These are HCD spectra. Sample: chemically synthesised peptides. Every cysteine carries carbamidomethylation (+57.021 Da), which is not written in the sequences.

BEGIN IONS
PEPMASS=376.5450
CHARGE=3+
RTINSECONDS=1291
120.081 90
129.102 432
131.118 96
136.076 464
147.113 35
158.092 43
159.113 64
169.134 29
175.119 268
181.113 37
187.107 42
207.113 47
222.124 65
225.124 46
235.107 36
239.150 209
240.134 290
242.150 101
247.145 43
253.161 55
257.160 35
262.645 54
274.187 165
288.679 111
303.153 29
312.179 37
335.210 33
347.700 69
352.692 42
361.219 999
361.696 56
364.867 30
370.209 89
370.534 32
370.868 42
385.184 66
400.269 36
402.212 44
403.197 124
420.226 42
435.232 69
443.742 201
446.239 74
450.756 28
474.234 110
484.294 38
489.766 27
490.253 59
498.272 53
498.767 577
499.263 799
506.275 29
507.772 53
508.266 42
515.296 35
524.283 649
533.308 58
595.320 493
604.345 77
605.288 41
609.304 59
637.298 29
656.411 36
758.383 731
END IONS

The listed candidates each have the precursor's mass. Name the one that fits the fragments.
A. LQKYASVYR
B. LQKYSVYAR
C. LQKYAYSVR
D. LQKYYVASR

Answer: C, LQKYAYSVR. Matched b and y ions stand at 10 for A, 7 for B, 13 for C and 7 for D.

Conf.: confident, 99%
Peak labels: Imm-Y at 136.076, y1-NH3 at 158.092, int(SV-CO) at 159.113, y1 at 175.119, y3^2 at 181.113, int(SV) at 187.107, int(YA-CO) at 207.113, b2-NH3 at 225.124, int(YA) at 235.107, b2 at 242.150, y2-NH3 at 257.160, y4^2 at 262.645, y2 at 274.187, y3 at 361.219, parent-NH3^3 at 370.868, int(QKY) at 420.226, y7-NH3^2 at 435.232, y7^2 at 443.742, y8-H2O^2 at 498.767, y8-NH3^2 at 499.263, y4-H2O at 506.275, y8^2 at 507.772, b4-H2O at 515.296, y4 at 524.283, b4 at 533.308, y5 at 595.320, b5 at 604.345, y6 at 758.383